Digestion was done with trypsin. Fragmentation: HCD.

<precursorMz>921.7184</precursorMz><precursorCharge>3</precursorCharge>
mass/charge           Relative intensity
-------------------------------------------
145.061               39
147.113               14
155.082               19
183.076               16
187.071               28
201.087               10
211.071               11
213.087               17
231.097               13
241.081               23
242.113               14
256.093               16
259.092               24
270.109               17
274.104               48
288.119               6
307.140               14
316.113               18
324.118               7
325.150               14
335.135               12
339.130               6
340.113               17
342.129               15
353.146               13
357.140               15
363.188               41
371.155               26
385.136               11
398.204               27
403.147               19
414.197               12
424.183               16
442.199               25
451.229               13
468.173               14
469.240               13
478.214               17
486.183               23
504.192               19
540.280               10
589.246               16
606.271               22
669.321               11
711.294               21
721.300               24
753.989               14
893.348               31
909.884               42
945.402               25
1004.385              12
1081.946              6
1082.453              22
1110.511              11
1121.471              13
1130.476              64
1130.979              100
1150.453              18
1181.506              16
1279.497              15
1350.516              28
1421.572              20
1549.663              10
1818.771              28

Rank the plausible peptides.
SGEETPGSEAPGDKAAEEQGDDQDSEK (prob. 0.99)

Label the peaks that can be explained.
147.113 = y(1); 363.188 = y(3); 478.214 = y(4); 606.271 = y(5); 721.300 = y(6); 893.348 = y(8); 1150.453 = y(10); 1279.497 = y(11); 1421.572 = y(13); 711.294 = y(13)(2+); 1549.663 = y(14); 1818.771 = y(17); 909.884 = y(17)(2+); 945.402 = y(18)(2+); 1081.946 = y(21)(2+); 1130.476 = y(22)(2+); 145.061 = b(2); 274.104 = b(3); 403.147 = b(4); 504.192 = b(5); 231.097 = y(4)-17(2+); 589.246 = y(5)-17; 1004.385 = y(9)-17; 1121.471 = y(22)-18(2+); 256.093 = b(3)-18; 385.136 = b(4)-18; 486.183 = b(5)-18; 155.082 = int(PG); 183.076 = int(EA-18); 187.071 = int(GE); 201.087 = int(EA); 241.081 = int(EE-18); 242.113 = int(PGS); 259.092 = int(EE); 270.109 = int(PGD); 288.119 = int(SEA); 316.113 = int(GEE); 371.155 = int(PGSE); 398.204 = int(PGDK); 469.240 = int(PGDKA); 540.280 = int(PGDKAA); 1130.979 = y(22)(2+) M+1